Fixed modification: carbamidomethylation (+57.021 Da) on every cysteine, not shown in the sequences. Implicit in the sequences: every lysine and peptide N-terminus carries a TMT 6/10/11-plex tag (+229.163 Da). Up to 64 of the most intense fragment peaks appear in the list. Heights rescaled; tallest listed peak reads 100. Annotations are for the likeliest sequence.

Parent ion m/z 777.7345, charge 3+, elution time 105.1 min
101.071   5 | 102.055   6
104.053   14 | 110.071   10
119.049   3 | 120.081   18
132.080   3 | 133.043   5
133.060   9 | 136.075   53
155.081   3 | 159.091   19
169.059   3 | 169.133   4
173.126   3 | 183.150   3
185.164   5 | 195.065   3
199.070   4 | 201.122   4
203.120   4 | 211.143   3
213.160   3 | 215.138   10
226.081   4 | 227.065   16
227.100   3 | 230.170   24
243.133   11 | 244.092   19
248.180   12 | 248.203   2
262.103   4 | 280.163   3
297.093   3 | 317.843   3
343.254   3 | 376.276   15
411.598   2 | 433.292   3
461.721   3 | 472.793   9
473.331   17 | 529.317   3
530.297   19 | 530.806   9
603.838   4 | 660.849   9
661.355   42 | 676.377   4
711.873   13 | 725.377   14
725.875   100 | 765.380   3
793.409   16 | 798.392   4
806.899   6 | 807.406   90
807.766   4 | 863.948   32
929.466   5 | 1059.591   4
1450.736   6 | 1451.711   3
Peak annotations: [(133.060, "y1"), (262.103, "y2"), (472.793, "b4^2"), (603.838, "b6^2"), (661.355, "b7^2"), (1450.736, "b8"), (725.875, "b8^2"), (807.406, "b9^2"), (863.948, "b10^2"), (929.466, "b11^2"), (244.092, "y2-H2O"), (798.392, "b9-H2O^2"), (185.164, "internal-VI-CO"), (213.160, "internal-VI"), (215.138, "internal-LE-CO"), (243.133, "internal-LE"), (102.055, "imm(E)"), (104.053, "imm(M)"), (120.081, "imm(F)"), (136.075, "imm(Y)"), (230.170, "tag ion")]
Suggested sequence: KLEDDFDEYIMVIEN
Confidence in the match: 99%
Molecular formula: C99[13C]8H165N19[15N]2O34S | Calculated monoisotopic mass: 2330.1758 Da | Matched intensity: 63% | Cleavages seen: 9 of 14 | Source protein: Complement C3 (C3, Q2UVX4) | Residues: 1551-1565 | Organism: Bos taurus | Neutral mass: 2330.182 Da | Cleavage: one end was not made by the enzyme

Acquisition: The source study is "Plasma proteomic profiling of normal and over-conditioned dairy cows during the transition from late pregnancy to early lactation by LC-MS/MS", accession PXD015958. The sample is from Bos taurus. Conditions of this sample: strain: Holstein; material: blood plasma. Digested with trypsin. Spectra were acquired on Q Exactive Plus.